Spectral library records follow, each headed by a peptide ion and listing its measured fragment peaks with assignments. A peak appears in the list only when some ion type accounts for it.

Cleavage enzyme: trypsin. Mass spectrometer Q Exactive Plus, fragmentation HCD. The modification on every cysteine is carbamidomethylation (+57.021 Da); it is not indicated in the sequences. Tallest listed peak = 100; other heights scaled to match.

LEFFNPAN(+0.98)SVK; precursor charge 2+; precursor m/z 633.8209
102.055	19	imm. E
120.081	100	imm. F
129.102	57	y1-H2O
130.086	23	y1-NH3
141.102	6	internal-PA-CO
147.112	37	y1
159.076	7	internal-AN(+0.98)-CO
159.112	5	internal-SV-CO
169.097	7	internal-PA
187.071	6	internal-AN(+0.98)
187.107	6	internal-SV
212.102	7	internal-NP
215.138	69	a2
243.133	84	b2
246.179	6	y2
249.122	10	internal-EF-CO
262.117	8	internal-FN
267.148	24	internal-FF-CO
277.118	7	internal-EF
284.123	9	internal-PAN(+0.98)
295.146	11	internal-FF
333.212	25	y3
371.154	8	internal-PAN(+0.98)S
390.202	14	b3
409.183	7	internal-FFN
448.238	41	y4
519.275	9	y5
598.317	11	y6-H2O
616.328	76	y6
712.360	6	y7-H2O
713.342	6	y7-NH3
730.370	30	y7
877.439	21	y8
1024.505	24	y9
ID confidence: 0.99